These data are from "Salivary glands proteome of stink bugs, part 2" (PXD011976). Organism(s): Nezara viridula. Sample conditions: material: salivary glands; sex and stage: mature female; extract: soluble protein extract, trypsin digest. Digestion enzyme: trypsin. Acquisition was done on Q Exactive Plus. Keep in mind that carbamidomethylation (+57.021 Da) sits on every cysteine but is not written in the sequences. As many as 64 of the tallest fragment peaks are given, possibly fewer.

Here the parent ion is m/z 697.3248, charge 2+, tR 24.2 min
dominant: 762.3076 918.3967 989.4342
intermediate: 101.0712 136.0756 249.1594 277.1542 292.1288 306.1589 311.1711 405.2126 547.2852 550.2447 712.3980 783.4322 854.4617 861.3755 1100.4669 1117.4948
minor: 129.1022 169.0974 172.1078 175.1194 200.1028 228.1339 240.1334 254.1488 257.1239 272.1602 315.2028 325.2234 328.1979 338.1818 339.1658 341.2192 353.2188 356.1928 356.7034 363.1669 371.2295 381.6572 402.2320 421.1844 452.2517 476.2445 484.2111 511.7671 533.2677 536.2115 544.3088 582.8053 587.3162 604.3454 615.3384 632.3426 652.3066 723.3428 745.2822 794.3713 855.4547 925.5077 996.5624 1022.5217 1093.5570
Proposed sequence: LYQAGVPEDDMR - 99%
PTMs: none
Formula: C59H92N16O21S
Theoretical neutral mass: 1392.6344 Da
Precursor error: +0.5 ppm
Bonds covered: 9 of 11
Measured neutral mass: 1392.635 Da
Stretches of unproven order: L1-Y2, P7-E8
Peaks accounted for:
| m/z | ion |
|---|---|
| 762.3076 | y6 |
| 918.3967 | y8 |
| 989.4342 | y9 |
| 306.1589 | y2 |
| 249.1594 | a2 |
| 136.0756 | Imm-Y |
| 101.0712 | Imm-Q |
| 405.2126 | b3 |
| 292.1288 | internal YQ |
| 277.1542 | b2 |
| 1117.4948 | y10 |
| 550.2447 | y10-H2O(2+) |
| 1100.4669 | y10-NH3 |
| 861.3755 | y7 |
| 381.6572 | y6(2+) |
| 254.1488 | internal GVP |
| 200.1028 | internal QA |
| 476.2445 | b4 |
| 421.1844 | y3 |
| 536.2115 | y4 |
| 356.1928 | internal QAGV |
| 632.3426 | b6 |
| 533.2677 | b5 |
| 228.1339 | internal AGV |
| 172.1078 | internal QA-CO |
| 257.1239 | internal QAG |
| 175.1194 | y1 |
| 604.3454 | a6 |
| 745.2822 | y6-NH3 |
| 363.1669 | internal YQA |
Likely co-fragmented peptide: LASVPSGGGGAPAAAAAAPAAASPAK (3+), giving b3 272.1602, y3 315.2028, b4 371.2295, y4 402.2320, y6 544.3088, y8 712.3980, y9 783.4322, y11 925.5077, b13 1022.5217, b14 1093.5570